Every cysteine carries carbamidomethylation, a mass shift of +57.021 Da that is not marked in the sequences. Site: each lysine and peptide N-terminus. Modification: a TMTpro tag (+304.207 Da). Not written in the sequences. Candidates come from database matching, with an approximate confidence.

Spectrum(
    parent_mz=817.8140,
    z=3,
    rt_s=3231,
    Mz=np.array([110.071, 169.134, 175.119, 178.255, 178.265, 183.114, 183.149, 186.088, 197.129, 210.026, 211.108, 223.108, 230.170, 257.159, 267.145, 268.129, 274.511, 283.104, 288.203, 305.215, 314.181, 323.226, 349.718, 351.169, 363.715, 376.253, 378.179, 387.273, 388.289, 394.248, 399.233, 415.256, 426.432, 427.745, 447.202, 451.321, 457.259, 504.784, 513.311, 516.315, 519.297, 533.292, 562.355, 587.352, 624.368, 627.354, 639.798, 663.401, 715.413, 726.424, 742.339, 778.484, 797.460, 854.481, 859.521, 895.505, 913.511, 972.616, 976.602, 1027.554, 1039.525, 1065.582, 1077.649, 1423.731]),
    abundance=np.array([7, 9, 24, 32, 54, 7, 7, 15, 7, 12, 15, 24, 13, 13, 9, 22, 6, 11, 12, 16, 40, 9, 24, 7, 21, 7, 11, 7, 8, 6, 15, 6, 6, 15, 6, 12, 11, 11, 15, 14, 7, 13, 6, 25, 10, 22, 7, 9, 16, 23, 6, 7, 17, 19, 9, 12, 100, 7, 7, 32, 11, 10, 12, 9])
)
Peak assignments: imm H 110.071 | b2++ 257.159 | intact tag 305.215 | b3++ 314.181 | b4++ 363.715 | b1 376.253 | b5++ 399.233 | y4 415.256 | b6++ 427.745 | b8++ 504.784 | b2 513.311 | b9++ 533.292 | b3 627.354 | int. TKE 663.401 | b4 726.424 | b5 797.460 | b6 854.481 | y6 976.602 | b9 1065.582 | y7 1077.649
Best candidate: AHNVAGPGGPIVTKEPVTV 99%
Calculated mass: 2450.4142 Da | Error: +2.4 ppm | Share of listed intensity explained: 31% | Backbone bonds with an ion: 11 of 18 | Taxon: Mus musculus | Observed mass: 2450.420 Da | Cleavage: one end was not made by the enzyme | Order not shown by the fragments: P7-G8, P10-V12, K14-E15, P16-V19

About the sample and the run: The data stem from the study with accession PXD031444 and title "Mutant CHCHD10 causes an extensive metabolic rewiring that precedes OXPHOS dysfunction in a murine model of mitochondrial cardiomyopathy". Derived from Mus musculus. Experimental condition: material: heart. Protein cleavage by trypsin. Instrument = Orbitrap Fusion Lumos; fragmentation = HCD.